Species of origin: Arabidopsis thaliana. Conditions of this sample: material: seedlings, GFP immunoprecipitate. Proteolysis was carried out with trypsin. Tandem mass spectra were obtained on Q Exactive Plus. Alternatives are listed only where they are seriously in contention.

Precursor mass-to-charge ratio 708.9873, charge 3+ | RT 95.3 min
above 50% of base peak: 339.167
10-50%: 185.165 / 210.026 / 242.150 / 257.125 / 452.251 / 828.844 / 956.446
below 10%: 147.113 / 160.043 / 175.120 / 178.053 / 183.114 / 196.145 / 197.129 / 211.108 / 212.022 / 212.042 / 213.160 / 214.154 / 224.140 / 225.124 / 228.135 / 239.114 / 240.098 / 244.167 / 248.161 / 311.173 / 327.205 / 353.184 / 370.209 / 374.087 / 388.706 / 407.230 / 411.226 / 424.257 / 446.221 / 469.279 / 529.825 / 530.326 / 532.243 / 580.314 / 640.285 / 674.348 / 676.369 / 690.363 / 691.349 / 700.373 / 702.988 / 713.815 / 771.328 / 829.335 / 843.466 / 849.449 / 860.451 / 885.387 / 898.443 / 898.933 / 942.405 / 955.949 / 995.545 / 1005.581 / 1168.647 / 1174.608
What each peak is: [(175.120, "y1 +R"), (388.706, "y7(2+)"), (446.221, "y8(2+) +D"), (532.243, "y10(2+) +GD"), (640.285, "y12(2+) +SE"), (713.815, "y13(2+) +F"), (771.328, "y14(2+) +D"), (828.844, "y15(2+) +D"), (885.387, "y16(2+) +L"), (942.405, "y17(2+) +N"), (242.150, "b2 +QL"), (469.279, "b4 +NL"), (224.140, "b2-H2O"), (225.124, "b2-NH3"), (339.167, "b3-NH3"), (452.251, "b4-NH3"), (214.154, "a2"), (702.988, "parent-H2O(3+)"), (228.135, "int LN")]
Call: QLNLDDFSEGDDSAESARR - high, 99%
Molecular formula: C85H133N27O37; Precursor mass error: +2.1 ppm; Intensity explained: 45%; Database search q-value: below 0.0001; Observed mass: 2123.940 Da; Order taken from the database: Q1-L2, S8-E9, G10-D11, S13-R18